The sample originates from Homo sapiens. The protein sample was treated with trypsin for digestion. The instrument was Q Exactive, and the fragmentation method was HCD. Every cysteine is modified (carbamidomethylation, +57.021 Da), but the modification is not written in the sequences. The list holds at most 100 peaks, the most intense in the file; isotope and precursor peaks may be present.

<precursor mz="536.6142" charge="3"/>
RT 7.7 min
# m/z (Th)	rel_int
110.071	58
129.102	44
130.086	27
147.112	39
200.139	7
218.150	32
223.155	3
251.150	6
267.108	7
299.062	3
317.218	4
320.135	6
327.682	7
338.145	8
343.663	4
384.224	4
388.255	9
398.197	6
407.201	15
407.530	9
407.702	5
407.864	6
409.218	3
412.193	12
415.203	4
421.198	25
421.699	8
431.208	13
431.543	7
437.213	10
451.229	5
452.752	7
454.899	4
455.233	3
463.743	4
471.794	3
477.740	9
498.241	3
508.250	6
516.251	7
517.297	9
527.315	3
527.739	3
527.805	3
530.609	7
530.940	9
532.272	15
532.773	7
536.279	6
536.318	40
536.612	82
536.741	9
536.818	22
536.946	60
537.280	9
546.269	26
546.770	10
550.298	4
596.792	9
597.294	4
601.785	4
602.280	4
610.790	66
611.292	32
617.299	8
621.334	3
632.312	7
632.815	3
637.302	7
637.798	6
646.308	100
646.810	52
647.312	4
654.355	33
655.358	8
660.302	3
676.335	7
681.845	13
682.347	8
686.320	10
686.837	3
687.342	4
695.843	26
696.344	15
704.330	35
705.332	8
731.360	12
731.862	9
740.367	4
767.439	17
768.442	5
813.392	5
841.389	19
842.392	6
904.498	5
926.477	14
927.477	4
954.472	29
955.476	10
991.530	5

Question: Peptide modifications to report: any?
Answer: Affirmative: deamidation on Q11.

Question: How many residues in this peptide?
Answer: It has 15 residues.

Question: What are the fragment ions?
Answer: 646.31 (b12^2), 536.61 (precursor^3), 610.79 (b11^2), 536.95 (precursor^3+i), 110.07 (Imm-H), 646.81 (b12^2+i), 129.10 (y1-18), 147.11 (y1), 704.33 (b7), 654.36 (y6), 611.29 (b11^2+i), 218.15 (y2), 954.47 (b9), 130.09 (y1-17), 546.27 (b10^2), 695.84 (b13^2), 421.20 (b8^2), 841.39 (b8), 767.44 (y7), 696.34 (b13^2+i), 926.48 (a9), 412.19 (b8-18^2), 731.36 (b14^2), 686.32 (b7-18), 955.48 (b9+i), 546.77 (b10^2+i), 437.21 (internal HQ[+0.9840]AV), 388.26 (y4), 517.30 (y5), 537.28 (precursor^3+2i), 731.86 (b14^2+i), 477.74 (b9^2), 530.94 (precursor-17^3), 421.70 (b8^2+i), 338.15 (internal HQ[+0.9840]A), 655.36 (y6+i), 617.30 (b6), 705.33 (b7+i), 516.25 (b5), 267.11 (internal HQ[+0.9840]), 200.14 (y2-18), 676.34 (a7), 327.68 (y6^2), 452.75 (y8^2), 530.61 (precursor-18^3), 637.30 (b12-18^2), 842.39 (b8+i), 637.80 (b12-18^2+i), 251.15 (internal HL), 904.50 (y8), 991.53 (y9), 768.44 (y7+i), 451.23 (internal LHQ[+0.9840]A), 813.39 (a8), 415.20 (b4), 384.22 (y7^2), 317.22 (y3), 343.66 (b7-18^2), 647.31 (b12^2+2i), 601.79 (b11-18^2), 927.48 (a9+i), 687.34 (b13-18^2+i), 498.24 (b5-18), 686.84 (b13-18^2), 223.16 (internal HL-28)

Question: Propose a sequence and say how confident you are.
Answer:
1. RGSNTTSHLHQ[+0.9840]AVAK	99%

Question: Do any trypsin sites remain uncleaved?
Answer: Total missed: 1 (after R1).

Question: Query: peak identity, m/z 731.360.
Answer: m/z 731.360 is identified as b14^2, representing the first 14 residues (RGSNTTSHLHQAVA), charge 2+.

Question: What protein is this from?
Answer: Cytochrome b-c1 complex subunit 2, mitochondrial (UQCRC2, P22695), residues 301 to 315.